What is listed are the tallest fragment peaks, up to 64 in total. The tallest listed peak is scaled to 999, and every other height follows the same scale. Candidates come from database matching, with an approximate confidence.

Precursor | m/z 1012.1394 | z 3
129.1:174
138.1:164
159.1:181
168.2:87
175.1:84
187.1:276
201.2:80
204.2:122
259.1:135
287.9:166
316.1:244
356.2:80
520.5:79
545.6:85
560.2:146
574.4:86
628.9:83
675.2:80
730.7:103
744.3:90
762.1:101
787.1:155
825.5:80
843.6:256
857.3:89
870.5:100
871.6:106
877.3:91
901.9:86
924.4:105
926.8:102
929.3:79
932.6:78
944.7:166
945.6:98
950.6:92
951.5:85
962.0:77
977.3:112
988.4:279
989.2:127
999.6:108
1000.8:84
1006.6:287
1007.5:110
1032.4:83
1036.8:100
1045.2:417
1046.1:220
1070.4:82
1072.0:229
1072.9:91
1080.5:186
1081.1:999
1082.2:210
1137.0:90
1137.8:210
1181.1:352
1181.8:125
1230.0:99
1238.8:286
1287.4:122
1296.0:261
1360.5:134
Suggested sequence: DAEEDDSLANSSDLLKELLETGDNRER
Confidence in the match: confident, 99%
Other contenders: none in contention
Calculated monoisotopic mass: 3033.4011 Da | Error: -1.5 ppm | Explained intensity: 39% | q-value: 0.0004 | Organism: Homo sapiens | Neutral mass: 3033.396 Da
Assigned peaks: a2 159.1, y1 175.1, b2 187.1, b3 316.1, b5 560.2, y4 574.4, b6 or b13++ 675.2, y12++ 730.7, b7-H2O 744.3, b7 762.1, y13++ 787.1, y14++ or b16-H2O++ 843.6, b8-H2O 857.3, b9-NH3 929.3, y16++ 944.7, y17++ 988.4, y18++ 1045.2, y19++ 1080.5, y20++ 1137.0, y21++ 1181.1, y23++ 1296.0, y24++ 1360.5

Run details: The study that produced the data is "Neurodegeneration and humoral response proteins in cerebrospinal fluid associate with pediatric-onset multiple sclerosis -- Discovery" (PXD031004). The material is from Homo sapiens. The sample: material: cerebrospinal fluid; time: first demyelinating attack. The digesting enzyme was trypsin. For these measurements the instrument was Orbitrap Fusion. Expect fragment mass errors of up to 0.5 m/z.